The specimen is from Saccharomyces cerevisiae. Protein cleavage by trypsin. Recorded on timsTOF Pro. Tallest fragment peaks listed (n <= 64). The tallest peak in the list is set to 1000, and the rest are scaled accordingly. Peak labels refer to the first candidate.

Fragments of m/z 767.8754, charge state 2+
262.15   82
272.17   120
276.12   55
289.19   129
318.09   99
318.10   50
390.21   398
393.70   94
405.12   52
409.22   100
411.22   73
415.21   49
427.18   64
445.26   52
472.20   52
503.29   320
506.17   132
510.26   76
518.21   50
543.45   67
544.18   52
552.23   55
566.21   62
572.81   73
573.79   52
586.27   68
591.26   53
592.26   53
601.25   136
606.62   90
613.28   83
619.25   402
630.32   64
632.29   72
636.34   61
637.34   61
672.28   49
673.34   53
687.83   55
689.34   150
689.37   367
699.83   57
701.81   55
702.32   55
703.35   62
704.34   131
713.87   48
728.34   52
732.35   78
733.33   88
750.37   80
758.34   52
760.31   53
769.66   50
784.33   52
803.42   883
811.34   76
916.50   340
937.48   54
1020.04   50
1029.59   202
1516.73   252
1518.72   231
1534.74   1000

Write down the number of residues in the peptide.
13 residues.

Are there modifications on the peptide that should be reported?
No modifications to list.

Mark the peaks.
262.15: y2
390.21: y3
503.29: y4
689.37: y5
803.42: y6
916.50: y7
1029.59: y8
572.81: y9++
630.32: y10++
276.12: b3
506.17: b5
619.25: b6
732.35: b7
601.25: b6-H2O
591.26: a6
1534.74: p
318.09: internal-SDD
405.12: internal-SSDD

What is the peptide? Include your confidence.
TSSDDLLNWLQSR
Reliability: near certain, 99%

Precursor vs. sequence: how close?
The theoretical m/z is 767.8784, which gives an error of -4.0 ppm.

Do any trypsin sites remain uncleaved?
Zero.